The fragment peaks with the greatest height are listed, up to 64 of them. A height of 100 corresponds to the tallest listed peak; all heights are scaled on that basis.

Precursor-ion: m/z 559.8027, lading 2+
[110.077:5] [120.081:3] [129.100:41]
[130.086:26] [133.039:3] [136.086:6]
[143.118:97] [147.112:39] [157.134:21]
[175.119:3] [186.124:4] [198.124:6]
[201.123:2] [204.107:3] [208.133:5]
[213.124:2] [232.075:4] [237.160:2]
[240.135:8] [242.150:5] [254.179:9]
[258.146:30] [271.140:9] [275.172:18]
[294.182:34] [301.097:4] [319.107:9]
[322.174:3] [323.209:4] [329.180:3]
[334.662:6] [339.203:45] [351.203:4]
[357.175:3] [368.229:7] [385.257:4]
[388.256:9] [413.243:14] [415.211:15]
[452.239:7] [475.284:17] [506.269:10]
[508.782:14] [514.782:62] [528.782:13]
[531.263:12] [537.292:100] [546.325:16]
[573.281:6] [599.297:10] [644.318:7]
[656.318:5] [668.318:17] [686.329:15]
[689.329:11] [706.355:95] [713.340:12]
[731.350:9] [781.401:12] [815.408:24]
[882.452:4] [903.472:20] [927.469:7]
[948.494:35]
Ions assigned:
mz,ion
147.112,y1 +K
275.172,y2 +Q
388.256,y3 +L
475.284,y4 +S
546.325,y5 +A
573.281,b4
644.318,b5 +A
731.350,b6 +S
130.086,y1-NH3
258.146,y2-NH3
713.340,b6-H2O
357.175,b6-H2O++
Leading candidate: [Carbamidomethyl]-MEVRASLQK
Confidence: 0.65
Runners-up: another sequence or form (0.35)
Measured neutral mass: 1117.591 Da

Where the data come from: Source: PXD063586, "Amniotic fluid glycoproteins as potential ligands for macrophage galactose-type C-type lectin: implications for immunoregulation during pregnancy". Taxonomy: Homo sapiens. Conditions of this sample: material: amniotic fluid. Proteins were cut into peptides with trypsin. Measured on Orbitrap Exploris 480.